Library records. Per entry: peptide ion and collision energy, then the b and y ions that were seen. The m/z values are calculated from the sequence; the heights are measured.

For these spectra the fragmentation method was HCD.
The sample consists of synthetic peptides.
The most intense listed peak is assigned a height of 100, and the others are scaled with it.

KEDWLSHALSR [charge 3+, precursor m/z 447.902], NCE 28
175.12 [8] [y1]
187.09 [1] [b3++]
258.14 [3] [b2]
262.15 [9] [y2]
292.17 [48] [y5++]
335.69 [25] [y6++]
373.17 [8] [b3]
375.24 [38] [y3]
380.19 [1] [b6++]
392.23 [12] [y7++]
446.27 [100] [y4]
448.72 [24] [b7++]
484.24 [12] [b8++]
485.27 [30] [y8++]
540.78 [2] [b9++]
542.78 [49] [y9++]
559.25 [7] [b4]
583.33 [31] [y5]
607.30 [79] [y10++]
670.36 [43] [y6]
672.34 [8] [b5]
759.37 [13] [b6]
783.45 [12] [y7]
969.53 [1] [y8]

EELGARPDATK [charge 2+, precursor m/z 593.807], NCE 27
147.11 [72] [y1]
248.16 [43] [y2]
259.09 [79] [b2]
319.20 [100] [y3]
372.18 [7] [b3]
408.22 [12] [y8++]
464.76 [98] [y9++]
529.29 [45] [y10++]
531.28 [25] [y5]
656.34 [26] [b6]
687.38 [15] [y6]
758.42 [12] [y7]
815.44 [81] [y8]
868.42 [97] [b8]
928.52 [64] [y9]
939.45 [31] [b9]
1040.50 [65] [b10]
1057.56 [5] [y10]

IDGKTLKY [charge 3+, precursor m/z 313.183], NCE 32
182.08 [100] [y1]
229.12 [4] [b2]
310.18 [81] [y2]
326.71 [4] [y5++]
355.22 [8] [y6++]
412.73 [4] [y7++]
414.23 [6] [b4]
423.26 [8] [y3]
515.28 [23] [b5]
524.31 [21] [y4]
652.40 [5] [y5]
709.42 [3] [y6]

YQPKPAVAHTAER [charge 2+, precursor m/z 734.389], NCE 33
175.12 [3] [y1]
292.13 [22] [b2]
375.20 [1] [y3]
389.18 [1] [b3]
392.21 [1] [y7++]
476.25 [45] [y4]
476.25 [45] [y9++]
540.30 [5] [y10++]
588.83 [50] [y11++]
613.31 [5] [y5]
614.33 [1] [b5]
684.34 [7] [y6]
783.41 [4] [y7]
854.45 [4] [y8]
951.50 [100] [y9]
1079.60 [5] [y10]
1176.65 [57] [y11]

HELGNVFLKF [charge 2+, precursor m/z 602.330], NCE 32
166.09 [20] [y1]
267.11 [58] [b2]
276.13 [1] [b5++]
294.18 [75] [y2]
325.67 [7] [b6++]
380.19 [14] [b3]
384.23 [6] [y6++]
399.20 [4] [b7++]
407.27 [13] [y3]
437.21 [5] [b4]
519.79 [1] [b9++]
551.26 [40] [b5]
554.33 [10] [y4]
650.33 [100] [b6]
653.40 [2] [y5]
797.39 [85] [b7]
824.47 [6] [y7]
910.48 [48] [b8]
937.55 [19] [y8]
1038.57 [1] [b9]
1066.59 [13] [y9]

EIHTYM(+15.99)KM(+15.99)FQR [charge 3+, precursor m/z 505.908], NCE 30
175.12 [25] [y1]
243.13 [6] [b2]
299.14 [7] [y4++]
303.18 [20] [y2]
363.19 [19] [y5++]
380.19 [35] [b3]
436.71 [18] [y6++]
450.25 [100] [y3]
481.24 [12] [b4]
518.24 [26] [y7++]
568.77 [84] [y8++]
597.28 [56] [y4]
637.29 [80] [y9++]
725.38 [23] [y5]
791.34 [5] [b6]
872.41 [5] [y6]

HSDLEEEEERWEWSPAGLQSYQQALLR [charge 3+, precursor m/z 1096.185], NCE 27
175.12 [26] [y1]
225.10 [90] [b2]
288.20 [12] [y2]
340.13 [41] [b3]
401.29 [11] [y3]
453.21 [30] [b4]
472.32 [13] [y4]
553.80 [3] [y9++]
582.25 [33] [b5]
600.38 [14] [y5]
627.77 [11] [b10++]
711.29 [14] [b6]
720.80 [6] [b11++]
722.90 [100] [y13++]
728.44 [18] [y6]
766.41 [28] [y14++]
785.33 [58] [b12++]
840.34 [12] [b7]
859.45 [10] [y15++]
878.37 [49] [b13++]
891.50 [18] [y7]
921.88 [97] [b14++]
969.38 [13] [b8]
970.41 [11] [b15++]
978.54 [55] [y8]
1005.93 [36] [b16++]
1017.02 [5] [y17++]
1034.44 [31] [b17++]
1106.60 [50] [y9]
1155.01 [26] [b19++]
1159.59 [27] [y19++]
1198.52 [7] [b20++]
1219.68 [12] [y10]
1224.11 [19] [y20++]
1254.52 [5] [b10]
1276.70 [37] [y11]
1288.63 [20] [y21++]
1344.09 [8] [b22++]
1347.74 [10] [y12]
1353.15 [32] [y22++]
1417.67 [29] [y23++]
1443.63 [4] [b24++]
1444.79 [59] [y13]
1474.21 [30] [y24++]
1531.73 [62] [y25++]
1556.72 [4] [b26++]
1569.65 [10] [b12]
1575.24 [55] [y26++]
1717.90 [8] [y15]
1842.76 [9] [b14]

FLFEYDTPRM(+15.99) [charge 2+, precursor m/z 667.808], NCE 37
166.05 [5] [y1]
261.16 [100] [b2]
322.15 [4] [y2]
408.23 [7] [b3]
419.21 [29] [y3]
520.25 [50] [y4]
537.27 [3] [b4]
635.28 [41] [y5]
798.35 [61] [y6]
927.39 [45] [y7]
1074.46 [31] [y8]
1187.54 [4] [y9]

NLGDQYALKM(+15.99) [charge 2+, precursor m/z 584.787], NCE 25
166.05 [29] [y1]
228.13 [45] [b2]
285.16 [5] [b3]
294.15 [35] [y2]
400.18 [5] [b4]
407.23 [18] [y3]
471.22 [1] [y8++]
478.27 [18] [y4]
527.77 [15] [y9++]
641.33 [15] [y5]
691.30 [3] [b6]
762.34 [4] [b7]
769.39 [9] [y6]
875.43 [5] [b8]
884.42 [11] [y7]
941.44 [100] [y8]
1003.52 [4] [b9]